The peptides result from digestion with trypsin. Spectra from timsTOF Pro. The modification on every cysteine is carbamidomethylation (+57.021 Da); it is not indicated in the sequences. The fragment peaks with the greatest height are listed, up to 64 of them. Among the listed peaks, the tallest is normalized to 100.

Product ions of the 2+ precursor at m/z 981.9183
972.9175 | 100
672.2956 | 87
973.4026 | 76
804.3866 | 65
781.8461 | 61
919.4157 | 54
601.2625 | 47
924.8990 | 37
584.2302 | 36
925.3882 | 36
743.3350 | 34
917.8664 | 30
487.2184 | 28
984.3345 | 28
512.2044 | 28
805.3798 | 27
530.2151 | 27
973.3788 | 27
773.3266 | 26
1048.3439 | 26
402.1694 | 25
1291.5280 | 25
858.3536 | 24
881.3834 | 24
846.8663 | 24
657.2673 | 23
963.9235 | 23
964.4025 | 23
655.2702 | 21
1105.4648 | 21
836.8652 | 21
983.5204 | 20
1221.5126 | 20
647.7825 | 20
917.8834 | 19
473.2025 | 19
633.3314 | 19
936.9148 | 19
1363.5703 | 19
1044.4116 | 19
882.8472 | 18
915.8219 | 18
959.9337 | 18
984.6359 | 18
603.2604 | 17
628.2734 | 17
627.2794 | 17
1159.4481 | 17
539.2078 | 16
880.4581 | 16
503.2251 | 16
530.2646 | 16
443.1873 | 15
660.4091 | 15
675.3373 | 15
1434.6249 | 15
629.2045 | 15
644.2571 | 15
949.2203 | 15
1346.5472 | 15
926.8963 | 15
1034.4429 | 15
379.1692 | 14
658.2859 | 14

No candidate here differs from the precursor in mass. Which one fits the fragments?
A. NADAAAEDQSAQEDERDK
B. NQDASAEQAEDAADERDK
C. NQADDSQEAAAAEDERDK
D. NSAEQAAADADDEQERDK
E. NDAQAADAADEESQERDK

Candidate D: NSAEQAAADADDEQERDK.

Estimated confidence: 99%
Fragment matches: 402.17: b4+ | 512.20: b5-H2O+ | 530.22: b5+ | 530.26: y4-NH3+ | 584.23: b6-NH3+ | 601.26: b6+ | 655.27: b7-NH3+ | 672.30: b7+ | 675.34: y5+ | 743.34: b8+ | 804.39: y6+ | 836.87: y15-H2O++ | 858.35: b9+ | 881.38: y16++ | 919.42: y7+ | 924.90: y17++ | 972.92: parent-H2O++ | 973.40: parent-NH3++ | 1034.44: y8+ | 1044.41: b11+ | 1105.46: y9+ | 1159.45: b12+ | 1291.53: y11+